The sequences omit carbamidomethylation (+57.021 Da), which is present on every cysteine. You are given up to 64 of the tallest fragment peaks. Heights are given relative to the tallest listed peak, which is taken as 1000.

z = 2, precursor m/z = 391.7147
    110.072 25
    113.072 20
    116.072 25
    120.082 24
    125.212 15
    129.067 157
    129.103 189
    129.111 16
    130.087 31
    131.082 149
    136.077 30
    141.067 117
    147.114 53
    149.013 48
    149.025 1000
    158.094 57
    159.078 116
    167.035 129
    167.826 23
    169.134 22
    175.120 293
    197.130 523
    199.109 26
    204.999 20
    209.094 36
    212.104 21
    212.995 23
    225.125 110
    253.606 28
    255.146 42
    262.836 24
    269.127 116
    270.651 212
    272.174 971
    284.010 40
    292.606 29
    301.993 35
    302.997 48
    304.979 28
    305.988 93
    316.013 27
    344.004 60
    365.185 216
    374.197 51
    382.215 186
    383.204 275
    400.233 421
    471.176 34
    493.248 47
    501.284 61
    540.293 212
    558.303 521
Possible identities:
1. (pyro)-QIGTQPR: 99%
Modified residues: cyclisation to pyroglutamate on the N-terminus
Calculated mass: 781.4083 Da
Measured neutral mass: 781.415 Da
Order taken from the database: Q1-I2
What each peak is:
    110.072 25 (none)
    113.072 20 (none)
    116.072 25 (none)
    120.082 24 (none)
    125.212 15 (none)
    129.067 157 (none)
    129.103 189 (none)
    129.111 16 (none)
    130.087 31 (none)
    131.082 149 (internal GT-CO)
    136.077 30 (none)
    141.067 117 (internal GT-H2O)
    147.114 53 (none)
    149.013 48 (none)
    149.025 1000 (none)
    158.094 57 (y1-NH3)
    159.078 116 (internal GT)
    167.035 129 (none)
    167.826 23 (none)
    169.134 22 (none)
    175.120 293 (y1)
    197.130 523 (a2)
    199.109 26 (none)
    204.999 20 (none)
    209.094 36 (none)
    212.104 21 (none)
    212.995 23 (none)
    225.125 110 (b2)
    253.606 28 (none)
    255.146 42 (y2-NH3)
    262.836 24 (none)
    269.127 116 (none)
    270.651 212 (y5-H2O^2)
    272.174 971 (y2)
    284.010 40 (none)
    292.606 29 (none)
    301.993 35 (none)
    302.997 48 (none)
    304.979 28 (none)
    305.988 93 (none)
    316.013 27 (none)
    344.004 60 (none)
    365.185 216 (b4-H2O)
    374.197 51 (none)
    382.215 186 (none)
    383.204 275 (p-NH3^2)
    400.233 421 (y3)
    471.176 34 (none)
    493.248 47 (b5-H2O)
    501.284 61 (y4)
    540.293 212 (y5-H2O)
    558.303 521 (y5)

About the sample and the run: Sample organism: Homo sapiens. enzyme=trypsin. MS/MS fragmentation: HCD.